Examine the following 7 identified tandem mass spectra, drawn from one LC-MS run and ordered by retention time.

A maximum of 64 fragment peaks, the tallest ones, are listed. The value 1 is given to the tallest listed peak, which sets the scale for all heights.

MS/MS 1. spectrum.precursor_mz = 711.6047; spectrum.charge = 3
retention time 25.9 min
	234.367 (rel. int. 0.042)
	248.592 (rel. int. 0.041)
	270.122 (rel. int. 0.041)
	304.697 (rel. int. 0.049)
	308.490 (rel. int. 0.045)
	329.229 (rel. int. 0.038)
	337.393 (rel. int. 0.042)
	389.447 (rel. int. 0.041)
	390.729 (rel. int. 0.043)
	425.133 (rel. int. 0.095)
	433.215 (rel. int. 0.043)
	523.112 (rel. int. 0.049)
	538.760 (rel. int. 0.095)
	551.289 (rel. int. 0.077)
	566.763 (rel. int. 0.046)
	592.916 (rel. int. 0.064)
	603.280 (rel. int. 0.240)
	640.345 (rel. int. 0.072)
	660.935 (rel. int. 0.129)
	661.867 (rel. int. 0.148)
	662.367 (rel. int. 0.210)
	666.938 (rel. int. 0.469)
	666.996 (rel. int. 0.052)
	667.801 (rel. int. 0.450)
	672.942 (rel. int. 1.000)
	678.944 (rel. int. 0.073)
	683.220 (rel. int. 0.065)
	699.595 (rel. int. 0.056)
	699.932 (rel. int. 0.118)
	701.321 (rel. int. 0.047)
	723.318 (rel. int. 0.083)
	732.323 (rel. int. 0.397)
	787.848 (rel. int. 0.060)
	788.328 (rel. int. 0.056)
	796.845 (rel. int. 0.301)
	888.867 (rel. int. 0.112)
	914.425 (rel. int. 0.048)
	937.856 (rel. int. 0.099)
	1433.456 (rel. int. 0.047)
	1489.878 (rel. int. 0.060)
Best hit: EES(+79.97)DEEEEDDEESGRLR [0.90]
Modified residues: phosphorylation on S3
Molecular formula: C78H122N23O45P
Monoisotopic mass: 2131.7703 Da
Share of listed intensity explained: 37%
Cleavages seen: 6 of 16
Assigned peaks:
523.112	b4-H2O
538.760	y9^2+
603.280	y10^2+
667.801	y11^2+
678.944	precursor-H3PO4^3+
723.318	y12-H2O^2+
732.323	y12^2+
788.328	y13-NH3^2+
796.845	y13^2+
888.867	y15-H3PO4^2+
937.856	y15^2+

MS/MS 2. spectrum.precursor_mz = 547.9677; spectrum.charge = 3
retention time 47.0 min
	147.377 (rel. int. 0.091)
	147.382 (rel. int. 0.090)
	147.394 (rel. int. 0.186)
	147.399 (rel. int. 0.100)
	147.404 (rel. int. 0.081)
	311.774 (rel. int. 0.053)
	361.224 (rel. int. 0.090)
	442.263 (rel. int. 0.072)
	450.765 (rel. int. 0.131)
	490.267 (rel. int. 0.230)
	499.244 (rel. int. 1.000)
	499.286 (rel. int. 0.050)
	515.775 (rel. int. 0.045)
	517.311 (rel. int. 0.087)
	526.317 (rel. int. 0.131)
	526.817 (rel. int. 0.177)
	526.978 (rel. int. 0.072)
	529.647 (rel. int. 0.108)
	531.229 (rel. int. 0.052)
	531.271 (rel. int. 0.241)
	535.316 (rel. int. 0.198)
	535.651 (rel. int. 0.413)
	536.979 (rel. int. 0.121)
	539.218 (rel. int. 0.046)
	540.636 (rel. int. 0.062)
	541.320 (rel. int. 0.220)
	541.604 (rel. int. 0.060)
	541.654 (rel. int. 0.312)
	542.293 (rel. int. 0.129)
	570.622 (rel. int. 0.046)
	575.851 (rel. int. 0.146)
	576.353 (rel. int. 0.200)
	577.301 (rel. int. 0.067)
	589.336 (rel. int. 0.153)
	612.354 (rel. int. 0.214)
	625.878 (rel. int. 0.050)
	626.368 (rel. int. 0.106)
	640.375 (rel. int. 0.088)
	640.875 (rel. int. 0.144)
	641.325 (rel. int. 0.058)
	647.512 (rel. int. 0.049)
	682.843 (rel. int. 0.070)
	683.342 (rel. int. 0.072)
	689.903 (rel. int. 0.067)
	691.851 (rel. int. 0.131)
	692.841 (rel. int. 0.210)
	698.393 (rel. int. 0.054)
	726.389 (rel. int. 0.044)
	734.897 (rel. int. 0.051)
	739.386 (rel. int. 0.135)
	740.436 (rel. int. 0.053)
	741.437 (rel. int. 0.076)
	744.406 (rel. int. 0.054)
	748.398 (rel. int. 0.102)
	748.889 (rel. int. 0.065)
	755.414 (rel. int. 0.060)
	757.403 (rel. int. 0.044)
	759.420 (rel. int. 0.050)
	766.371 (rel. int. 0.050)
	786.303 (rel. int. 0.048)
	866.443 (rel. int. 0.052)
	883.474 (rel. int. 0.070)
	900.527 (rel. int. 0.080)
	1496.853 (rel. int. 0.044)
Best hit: LRENVFQEHQTLK [0.95]
Modified residues: none
Molecular formula: C72H116N22O22
Monoisotopic mass: 1640.8635 Da
Share of listed intensity explained: 18%
Cleavages seen: 8 of 12
Assigned peaks:
515.775	y8^2+
542.293	precursor-NH3^3+
577.301	b9^2+
612.354	b5
626.368	y5
641.325	b10^2+
682.843	b11-H2O^2+
683.342	b11-NH3^2+
691.851	b11^2+
739.386	b12-H2O^2+
748.398	b12^2+
755.414	y6
759.420	b6
866.443	y7-NH3
883.474	y7
Probable second peptide in the scan: KVPQVSTPTLVEVSR/3 at m/z 547.32, with y3 361.224, y4 490.267, y5 589.336, b7 740.436, y8 900.527

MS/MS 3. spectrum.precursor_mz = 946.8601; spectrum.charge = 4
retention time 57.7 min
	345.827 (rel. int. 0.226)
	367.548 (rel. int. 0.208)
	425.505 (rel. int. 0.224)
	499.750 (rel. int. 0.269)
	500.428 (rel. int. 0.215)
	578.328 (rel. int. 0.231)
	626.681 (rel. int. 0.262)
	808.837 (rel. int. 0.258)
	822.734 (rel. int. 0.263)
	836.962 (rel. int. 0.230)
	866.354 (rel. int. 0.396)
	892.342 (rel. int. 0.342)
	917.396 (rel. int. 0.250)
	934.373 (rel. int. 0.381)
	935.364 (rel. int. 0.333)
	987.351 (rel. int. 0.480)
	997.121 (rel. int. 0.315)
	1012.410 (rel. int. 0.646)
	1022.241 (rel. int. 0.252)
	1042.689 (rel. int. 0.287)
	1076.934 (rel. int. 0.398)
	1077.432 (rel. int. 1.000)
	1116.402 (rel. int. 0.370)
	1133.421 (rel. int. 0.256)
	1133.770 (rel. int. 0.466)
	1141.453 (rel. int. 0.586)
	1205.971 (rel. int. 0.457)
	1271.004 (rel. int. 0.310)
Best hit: EEEPEDEEEEEEEEEYDEEEEEEDDDRPPK [0.90]
Modified residues: none
Molecular formula: C151H214N34O80
Monoisotopic mass: 3783.3722 Da
Share of listed intensity explained: 46%
Cleavages seen: 8 of 29
Assigned peaks:
808.837	y13^2+
866.354	y14^2+
987.351	b8
1012.410	y16^2+
1076.934	y17^2+
1077.432	y17^2+ iso1
1116.402	b9
1141.453	y18^2+
1205.971	y19^2+

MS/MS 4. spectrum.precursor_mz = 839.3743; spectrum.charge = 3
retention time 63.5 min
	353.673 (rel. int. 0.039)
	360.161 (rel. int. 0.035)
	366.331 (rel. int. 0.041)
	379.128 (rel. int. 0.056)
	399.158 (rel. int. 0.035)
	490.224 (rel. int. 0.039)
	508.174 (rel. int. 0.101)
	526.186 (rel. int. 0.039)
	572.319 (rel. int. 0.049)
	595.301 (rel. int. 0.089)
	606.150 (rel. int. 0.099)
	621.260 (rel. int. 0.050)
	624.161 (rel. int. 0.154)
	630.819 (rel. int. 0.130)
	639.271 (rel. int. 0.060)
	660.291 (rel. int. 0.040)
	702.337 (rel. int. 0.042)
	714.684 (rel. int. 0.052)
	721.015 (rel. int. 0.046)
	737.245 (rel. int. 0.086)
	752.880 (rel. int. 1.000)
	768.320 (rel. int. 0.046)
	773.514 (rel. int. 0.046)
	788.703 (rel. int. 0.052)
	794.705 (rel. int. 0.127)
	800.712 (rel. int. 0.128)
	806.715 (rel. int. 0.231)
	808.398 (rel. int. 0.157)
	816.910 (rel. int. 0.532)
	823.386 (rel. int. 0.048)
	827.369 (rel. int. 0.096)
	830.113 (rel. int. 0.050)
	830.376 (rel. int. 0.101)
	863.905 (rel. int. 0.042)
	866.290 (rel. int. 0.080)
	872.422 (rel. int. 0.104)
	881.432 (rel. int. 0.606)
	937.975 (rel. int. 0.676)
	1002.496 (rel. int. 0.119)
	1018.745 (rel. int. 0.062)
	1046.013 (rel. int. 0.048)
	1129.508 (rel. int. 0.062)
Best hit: EES(+79.97)SELEQPFAQDTSSVGPDRK [0.85]; another sequence or form [0.15]
Modified residues: phosphorylation on S3
Molecular formula: C101H159N28O45P
Monoisotopic mass: 2515.0752 Da
Share of listed intensity explained: 72%
Cleavages seen: 10 of 21
Assigned peaks:
572.319	y5
595.301	y11^2+
624.161	b5-H2O
630.819	y12^2+
737.245	b6-H2O
752.880	y14^2+
806.715	precursor-H3PO4^3+
808.398	y15-NH3^2+
816.910	y15^2+
866.290	b7-H2O
872.422	y16-H2O^2+
881.432	y16^2+
937.975	y17^2+
1002.496	y18^2+
1046.013	y19^2+
1129.508	y20^2+

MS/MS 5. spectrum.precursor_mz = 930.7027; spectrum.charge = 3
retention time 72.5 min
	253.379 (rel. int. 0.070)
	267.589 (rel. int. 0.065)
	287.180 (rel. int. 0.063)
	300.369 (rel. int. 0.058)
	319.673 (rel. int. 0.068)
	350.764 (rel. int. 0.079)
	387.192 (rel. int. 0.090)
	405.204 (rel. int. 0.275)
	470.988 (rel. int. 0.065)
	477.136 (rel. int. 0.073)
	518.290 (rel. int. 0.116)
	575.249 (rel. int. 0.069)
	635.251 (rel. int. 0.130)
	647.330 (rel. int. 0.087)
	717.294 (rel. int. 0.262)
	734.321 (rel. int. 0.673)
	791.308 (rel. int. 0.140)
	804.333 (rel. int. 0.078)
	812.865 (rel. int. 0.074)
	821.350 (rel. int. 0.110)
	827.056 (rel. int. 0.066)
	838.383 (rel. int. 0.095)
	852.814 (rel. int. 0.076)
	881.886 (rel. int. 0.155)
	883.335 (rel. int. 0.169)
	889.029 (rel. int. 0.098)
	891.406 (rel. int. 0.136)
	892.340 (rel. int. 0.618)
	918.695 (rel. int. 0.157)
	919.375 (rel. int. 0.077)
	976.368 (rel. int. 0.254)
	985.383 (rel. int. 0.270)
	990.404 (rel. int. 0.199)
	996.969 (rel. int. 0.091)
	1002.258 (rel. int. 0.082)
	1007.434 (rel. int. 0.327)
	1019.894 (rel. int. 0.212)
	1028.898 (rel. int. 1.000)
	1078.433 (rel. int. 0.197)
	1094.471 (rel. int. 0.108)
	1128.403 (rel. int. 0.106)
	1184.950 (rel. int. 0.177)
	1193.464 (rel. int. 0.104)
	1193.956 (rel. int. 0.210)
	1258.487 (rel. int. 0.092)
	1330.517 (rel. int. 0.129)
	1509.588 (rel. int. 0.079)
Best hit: NQDNYVSWSDSEDDDEDEEIEEK [0.90]
Modified residues: none
Molecular formula: C113H160N28O55
Monoisotopic mass: 2789.0584 Da
Share of listed intensity explained: 69%
Cleavages seen: 10 of 22
Assigned peaks:
387.192	y3-H2O
405.204	y3
518.290	y4
635.251	b5
647.330	y5
717.294	b6-NH3
734.321	b6
791.308	y13^2+
804.333	b7-NH3
821.350	b7
883.335	y15-H2O^2+
891.406	y7
892.340	y15^2+
976.368	y16-H2O^2+
985.383	y16^2+
990.404	b8-NH3
1007.434	b8
1019.894	y17-H2O^2+
1028.898	y17^2+
1078.433	y18^2+
1094.471	b9

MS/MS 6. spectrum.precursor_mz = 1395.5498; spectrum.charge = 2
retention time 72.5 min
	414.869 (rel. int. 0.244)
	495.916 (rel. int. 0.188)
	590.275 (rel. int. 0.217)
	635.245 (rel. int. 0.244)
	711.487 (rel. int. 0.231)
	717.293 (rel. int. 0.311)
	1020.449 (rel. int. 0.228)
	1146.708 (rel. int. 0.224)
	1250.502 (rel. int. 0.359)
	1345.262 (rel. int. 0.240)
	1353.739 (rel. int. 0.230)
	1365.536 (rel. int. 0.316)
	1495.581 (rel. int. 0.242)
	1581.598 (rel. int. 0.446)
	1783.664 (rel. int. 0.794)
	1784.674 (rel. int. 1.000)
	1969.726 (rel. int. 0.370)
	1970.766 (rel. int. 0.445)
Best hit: NQDNYVSWSDSEDDDEDEEIEEK [0.90]
Modified residues: none
Molecular formula: C113H160N28O55
Monoisotopic mass: 2789.0584 Da
Share of listed intensity explained: 64%
Cleavages seen: 7 of 22
Assigned peaks:
635.245	b5
717.293	b6-NH3
1020.449	y8
1250.502	y10
1365.536	y11
1581.598	y13
1783.664	y15
1784.674	y15 iso1
1969.726	y16

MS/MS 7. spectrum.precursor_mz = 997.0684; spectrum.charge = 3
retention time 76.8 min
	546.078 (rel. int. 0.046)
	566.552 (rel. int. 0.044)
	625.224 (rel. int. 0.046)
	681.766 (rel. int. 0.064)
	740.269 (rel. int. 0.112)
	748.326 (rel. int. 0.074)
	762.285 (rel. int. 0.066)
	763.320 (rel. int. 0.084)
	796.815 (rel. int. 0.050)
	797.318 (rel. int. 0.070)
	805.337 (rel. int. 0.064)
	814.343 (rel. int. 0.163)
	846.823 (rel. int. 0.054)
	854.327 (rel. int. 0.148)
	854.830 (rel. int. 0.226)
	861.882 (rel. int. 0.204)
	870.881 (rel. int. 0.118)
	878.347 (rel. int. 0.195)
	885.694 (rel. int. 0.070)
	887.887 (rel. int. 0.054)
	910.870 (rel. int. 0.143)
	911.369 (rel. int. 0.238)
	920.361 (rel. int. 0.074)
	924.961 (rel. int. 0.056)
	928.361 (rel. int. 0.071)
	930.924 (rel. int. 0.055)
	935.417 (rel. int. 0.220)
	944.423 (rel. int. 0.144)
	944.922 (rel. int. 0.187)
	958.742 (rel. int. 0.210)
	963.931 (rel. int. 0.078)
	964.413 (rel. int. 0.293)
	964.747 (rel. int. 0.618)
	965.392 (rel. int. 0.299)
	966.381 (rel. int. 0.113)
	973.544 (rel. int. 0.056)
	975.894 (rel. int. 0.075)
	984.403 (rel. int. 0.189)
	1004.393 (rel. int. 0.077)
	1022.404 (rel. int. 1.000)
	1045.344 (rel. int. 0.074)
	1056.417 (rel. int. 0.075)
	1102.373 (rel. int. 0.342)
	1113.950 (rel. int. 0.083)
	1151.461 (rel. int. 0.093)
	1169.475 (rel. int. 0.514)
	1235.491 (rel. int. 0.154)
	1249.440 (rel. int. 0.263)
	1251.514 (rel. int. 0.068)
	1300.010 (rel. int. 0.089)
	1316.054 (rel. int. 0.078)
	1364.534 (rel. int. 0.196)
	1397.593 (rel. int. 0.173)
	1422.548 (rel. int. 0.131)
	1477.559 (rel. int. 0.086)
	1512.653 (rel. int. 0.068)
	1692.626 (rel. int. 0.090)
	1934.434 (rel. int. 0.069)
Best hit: KPAT(+79.97)PAEDDEDDDIDLFGSDNEEEDK [0.98]
Modified residues: phosphorylation on T4
Molecular formula: C119H178N29O59P
Monoisotopic mass: 2988.1557 Da
Share of listed intensity explained: 63%
Cleavages seen: 10 of 25
Assigned peaks:
740.269	b13^2+
763.320	y6
796.815	b14^2+
797.318	b14^2+ iso1
805.337	b15-H3PO4^2+
854.327	b15^2+
854.830	b15^2+ iso1
861.882	b16-H3PO4^2+
878.347	y7
910.870	b16^2+
911.369	b16^2+ iso1
935.417	b17-H3PO4^2+
963.931	b18-H3PO4^2+
964.413	precursor-H3PO4^3+
964.747	precursor-H3PO4^3+ iso1
975.894	b17-NH3^2+
984.403	b17^2+
1004.393	y9-H2O
1022.404	y9
1113.950	b20^2+
1151.461	y10-H2O
1169.475	y10
1235.491	b22^2+
1300.010	b23^2+
1364.534	b24^2+
1397.593	y12
1422.548	y25-NH3^2+

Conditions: Sample organism: Homo sapiens. Digested with trypsin. MS/MS on Orbitrap Fusion, fragmentation by CID.